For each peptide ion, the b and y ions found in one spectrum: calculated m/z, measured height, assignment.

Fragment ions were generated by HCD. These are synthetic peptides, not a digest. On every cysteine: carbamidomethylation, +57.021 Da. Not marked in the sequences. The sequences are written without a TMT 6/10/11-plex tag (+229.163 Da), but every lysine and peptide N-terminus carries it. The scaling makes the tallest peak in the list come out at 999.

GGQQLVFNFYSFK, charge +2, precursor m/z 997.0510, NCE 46
-----
m/z=287.192; i=170; ion=b1
m/z=344.213; i=220; ion=b2
m/z=376.276; i=250; ion=y1
m/z=472.272; i=579; ion=b3
m/z=523.344; i=110; ion=y2
m/z=600.330; i=999; ion=b4
m/z=610.376; i=100; ion=y3
m/z=713.414; i=460; ion=b5
m/z=773.440; i=50; ion=y4
m/z=812.483; i=190; ion=b6
m/z=920.508; i=20; ion=y5
m/z=959.551; i=50; ion=b7
m/z=1073.594; i=60; ion=b8
m/z=1181.619; i=10; ion=y7
-----

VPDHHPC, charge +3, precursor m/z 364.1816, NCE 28
-----
m/z=179.048; i=819; ion=y1
m/z=275.613; i=40; ion=y4 2+
m/z=276.101; i=849; ion=y2
m/z=329.239; i=909; ion=b1
m/z=339.692; i=80; ion=b4 2+
m/z=408.222; i=140; ion=b5 2+
m/z=413.160; i=50; ion=y3
m/z=541.318; i=969; ion=b3
m/z=550.219; i=40; ion=y4
m/z=665.246; i=30; ion=y5
m/z=678.377; i=999; ion=b4
-----

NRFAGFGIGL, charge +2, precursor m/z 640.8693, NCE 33
-----
m/z=132.102; i=120; ion=y1
m/z=189.123; i=390; ion=y2
m/z=302.207; i=50; ion=y3
m/z=344.213; i=20; ion=b1
m/z=359.229; i=20; ion=y4
m/z=388.224; i=50; ion=b5 2+
m/z=461.758; i=150; ion=b6 2+
m/z=490.269; i=819; ion=b7 2+
m/z=500.314; i=70; ion=b2
m/z=506.297; i=20; ion=y5
m/z=546.811; i=999; ion=b8 2+
m/z=575.322; i=789; ion=b9 2+
m/z=647.383; i=20; ion=b3
m/z=718.420; i=30; ion=b4
m/z=775.441; i=40; ion=b5
m/z=922.510; i=80; ion=b6
m/z=937.525; i=40; ion=y9
m/z=979.531; i=270; ion=b7
m/z=1092.615; i=90; ion=b8
m/z=1149.637; i=50; ion=b9
-----

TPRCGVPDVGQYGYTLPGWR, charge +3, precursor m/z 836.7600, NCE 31
-----
m/z=175.119; i=150; ion=y1
m/z=292.690; i=30; ion=b3 2+
m/z=331.218; i=100; ion=b1
m/z=372.705; i=20; ion=b4 2+
m/z=401.216; i=30; ion=b5 2+
m/z=418.220; i=20; ion=y3
m/z=450.750; i=110; ion=b6 2+
m/z=499.276; i=40; ion=b7 2+
m/z=515.273; i=290; ion=y4
m/z=556.790; i=999; ion=b8 2+
m/z=606.324; i=110; ion=b9 2+
m/z=628.357; i=90; ion=y5
m/z=634.835; i=90; ion=b10 2+
m/z=698.864; i=370; ion=b11 2+
m/z=729.404; i=150; ion=y6
m/z=780.396; i=280; ion=b12 2+
m/z=801.424; i=180; ion=b5
m/z=808.906; i=140; ion=b13 2+
m/z=890.438; i=120; ion=b14 2+
m/z=892.468; i=100; ion=y7
m/z=900.492; i=110; ion=b6
m/z=940.962; i=140; ion=b15 2+
m/z=949.489; i=390; ion=y8
m/z=997.504; i=160; ion=b16 2+
m/z=1074.541; i=40; ion=b18 2+
m/z=1089.531; i=100; ion=y19 2+
m/z=1112.572; i=300; ion=b8
m/z=1167.581; i=50; ion=b19 2+
m/z=1211.640; i=30; ion=b9
m/z=1240.611; i=50; ion=y10
m/z=1268.662; i=50; ion=b10
m/z=1297.632; i=150; ion=y11
m/z=1396.701; i=320; ion=y12
m/z=1608.781; i=60; ion=y14
-----

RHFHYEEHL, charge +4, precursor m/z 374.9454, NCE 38
-----
m/z=132.102; i=180; ion=y1
m/z=193.639; i=70; ion=b1 2+
m/z=262.169; i=240; ion=b2 2+
m/z=269.161; i=390; ion=y2
m/z=269.824; i=40; ion=b4 3+
m/z=324.178; i=10; ion=b5 3+
m/z=335.703; i=150; ion=b3 2+
m/z=386.271; i=340; ion=b1
m/z=398.203; i=40; ion=y3
m/z=404.232; i=999; ion=b4 2+
m/z=485.764; i=230; ion=b5 2+
m/z=523.330; i=110; ion=b2
m/z=527.246; i=50; ion=y4
m/z=550.285; i=340; ion=b6 2+
m/z=614.807; i=40; ion=b7 2+
m/z=670.399; i=130; ion=b3
m/z=690.309; i=20; ion=y5
m/z=807.458; i=50; ion=b4
-----

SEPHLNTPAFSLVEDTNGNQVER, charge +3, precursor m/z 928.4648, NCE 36
-----
m/z=175.119; i=280; ion=y1
m/z=304.162; i=50; ion=y2
m/z=317.202; i=50; ion=b1
m/z=340.682; i=899; ion=b4 2+
m/z=397.224; i=260; ion=b5 2+
m/z=446.245; i=749; ion=b2
m/z=454.245; i=669; ion=b6 2+
m/z=504.769; i=500; ion=b7 2+
m/z=531.289; i=270; ion=y4
m/z=543.298; i=300; ion=b3
m/z=553.296; i=140; ion=b8 2+
m/z=588.814; i=509; ion=b9 2+
m/z=645.331; i=90; ion=y5
m/z=662.348; i=170; ion=b10 2+
m/z=680.357; i=809; ion=b4
m/z=702.353; i=210; ion=y6
m/z=705.864; i=230; ion=b11 2+
m/z=762.406; i=70; ion=b12 2+
m/z=793.441; i=370; ion=b5
m/z=816.396; i=220; ion=y7
m/z=907.484; i=450; ion=b6
m/z=917.444; i=899; ion=y8
m/z=1008.531; i=340; ion=b7
m/z=1032.470; i=539; ion=y9
m/z=1161.513; i=999; ion=y10
m/z=1176.621; i=50; ion=b9
m/z=1260.582; i=799; ion=y11
m/z=1373.666; i=310; ion=y12
m/z=1460.698; i=500; ion=y13
m/z=1607.766; i=220; ion=y14
m/z=1678.803; i=100; ion=y15
m/z=1775.856; i=270; ion=y16
m/z=1876.904; i=50; ion=y17
-----

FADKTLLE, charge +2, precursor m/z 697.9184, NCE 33
-----
m/z=261.145; i=40; ion=y2
m/z=377.239; i=210; ion=b1
m/z=448.276; i=90; ion=b2
m/z=460.784; i=90; ion=b4 2+
m/z=511.308; i=360; ion=b5 2+
m/z=563.303; i=500; ion=b3
m/z=567.850; i=879; ion=b6 2+
m/z=624.392; i=999; ion=b7 2+
m/z=832.534; i=330; ion=y5
m/z=947.561; i=70; ion=y6
m/z=1018.598; i=160; ion=y7
-----

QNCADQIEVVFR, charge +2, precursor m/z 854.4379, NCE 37
-----
m/z=175.119; i=669; ion=y1
m/z=322.187; i=210; ion=y2
m/z=358.229; i=549; ion=b1
m/z=421.256; i=170; ion=y3
m/z=472.272; i=240; ion=b2
m/z=520.324; i=529; ion=y4
m/z=632.302; i=230; ion=b3
m/z=649.367; i=150; ion=y5
m/z=703.339; i=300; ion=b4
m/z=762.451; i=100; ion=y6
m/z=818.366; i=919; ion=b5
m/z=890.509; i=999; ion=y7
m/z=946.425; i=869; ion=b6
m/z=1005.536; i=170; ion=y8
m/z=1059.509; i=240; ion=b7
m/z=1076.573; i=180; ion=y9
m/z=1188.552; i=529; ion=b8
m/z=1236.604; i=170; ion=y10
m/z=1287.620; i=210; ion=b9
m/z=1350.647; i=360; ion=y11
m/z=1386.688; i=90; ion=b10
-----

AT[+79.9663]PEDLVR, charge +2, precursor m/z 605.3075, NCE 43
-----
m/z=175.119; i=999; ion=y1
m/z=274.187; i=90; ion=y2
m/z=301.207; i=400; ion=b1
m/z=364.701; i=10; ion=y6 2+
m/z=387.271; i=959; ion=y3
m/z=455.208; i=150; ion=y7 2+
m/z=482.221; i=80; ion=b2
m/z=502.298; i=230; ion=y4
m/z=631.341; i=30; ion=y5
m/z=708.317; i=20; ion=b4
m/z=728.394; i=539; ion=y6
m/z=823.344; i=80; ion=b5
-----

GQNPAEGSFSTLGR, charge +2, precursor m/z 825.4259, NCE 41
-----
m/z=175.119; i=410; ion=y1
m/z=232.140; i=140; ion=y2
m/z=287.192; i=490; ion=b1
m/z=345.224; i=120; ion=y3
m/z=415.250; i=529; ion=b2
m/z=446.272; i=90; ion=y4
m/z=529.293; i=999; ion=b3
m/z=533.304; i=100; ion=y5
m/z=626.346; i=110; ion=b4
m/z=680.373; i=110; ion=y6
m/z=697.383; i=220; ion=b5
m/z=767.405; i=40; ion=y7
m/z=824.426; i=340; ion=y8
m/z=826.426; i=180; ion=b6
m/z=883.447; i=110; ion=b7
m/z=953.469; i=120; ion=y9
m/z=970.479; i=120; ion=b8
m/z=1024.506; i=70; ion=y10
m/z=1117.548; i=30; ion=b9
m/z=1121.559; i=270; ion=y11
m/z=1204.580; i=20; ion=b10
m/z=1235.601; i=50; ion=y12
m/z=1363.660; i=10; ion=y13
-----